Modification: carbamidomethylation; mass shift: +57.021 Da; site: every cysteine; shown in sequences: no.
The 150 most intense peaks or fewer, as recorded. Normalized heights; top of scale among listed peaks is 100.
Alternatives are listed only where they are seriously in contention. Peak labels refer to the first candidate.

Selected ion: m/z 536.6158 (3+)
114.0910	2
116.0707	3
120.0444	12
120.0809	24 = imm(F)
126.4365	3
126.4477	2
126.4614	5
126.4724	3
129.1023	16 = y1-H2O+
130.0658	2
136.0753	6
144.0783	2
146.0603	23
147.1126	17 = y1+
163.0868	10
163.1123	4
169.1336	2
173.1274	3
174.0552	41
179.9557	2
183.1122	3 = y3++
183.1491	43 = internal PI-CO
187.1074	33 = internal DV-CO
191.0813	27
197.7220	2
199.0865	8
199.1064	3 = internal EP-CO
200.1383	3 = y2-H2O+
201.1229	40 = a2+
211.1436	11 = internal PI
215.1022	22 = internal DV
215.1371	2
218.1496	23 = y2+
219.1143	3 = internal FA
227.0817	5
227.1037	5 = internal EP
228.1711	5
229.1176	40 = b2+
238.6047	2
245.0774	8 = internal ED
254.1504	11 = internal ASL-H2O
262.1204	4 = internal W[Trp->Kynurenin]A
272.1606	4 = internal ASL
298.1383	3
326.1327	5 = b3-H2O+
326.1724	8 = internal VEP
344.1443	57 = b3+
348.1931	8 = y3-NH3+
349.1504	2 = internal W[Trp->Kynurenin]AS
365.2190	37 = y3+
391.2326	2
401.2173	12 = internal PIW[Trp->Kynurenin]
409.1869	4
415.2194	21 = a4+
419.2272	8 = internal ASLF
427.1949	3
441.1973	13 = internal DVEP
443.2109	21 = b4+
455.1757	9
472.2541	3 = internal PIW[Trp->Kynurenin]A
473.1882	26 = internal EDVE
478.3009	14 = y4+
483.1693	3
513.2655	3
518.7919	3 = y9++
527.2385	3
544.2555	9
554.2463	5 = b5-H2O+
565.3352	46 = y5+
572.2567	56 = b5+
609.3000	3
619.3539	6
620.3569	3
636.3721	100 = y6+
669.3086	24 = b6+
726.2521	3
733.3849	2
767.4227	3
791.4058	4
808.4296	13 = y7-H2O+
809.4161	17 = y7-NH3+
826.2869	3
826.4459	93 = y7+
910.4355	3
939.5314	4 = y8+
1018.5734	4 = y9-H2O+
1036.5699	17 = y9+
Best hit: VEDVEPIW[Trp->Kynurenin]ASLFAK 90%
Calculated mass: 1606.8243 Da; Precursor error: +0.8 ppm; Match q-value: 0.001; Protein match: Large ribosomal subunit protein P1 (SMACR_05520, A0A8S8ZTY9); Taxon: Sordaria macrospora; Neutral mass: 1606.826 Da; Order taken from the database: V1-E2

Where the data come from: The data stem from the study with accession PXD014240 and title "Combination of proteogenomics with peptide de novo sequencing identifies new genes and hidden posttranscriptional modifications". The sample is from Sordaria macrospora. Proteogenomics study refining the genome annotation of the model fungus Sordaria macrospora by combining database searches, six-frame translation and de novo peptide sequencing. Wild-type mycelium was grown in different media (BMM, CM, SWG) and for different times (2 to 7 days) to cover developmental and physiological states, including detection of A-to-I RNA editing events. Recorded for this sample: strain: R19027 (wild type); genotype: wild type; genome: PRJNA391581; material: mycelium; time: 7 days; medium: BMM liquid medium; method: trypsin digestion, pH 8. Proteolysis: trypsin.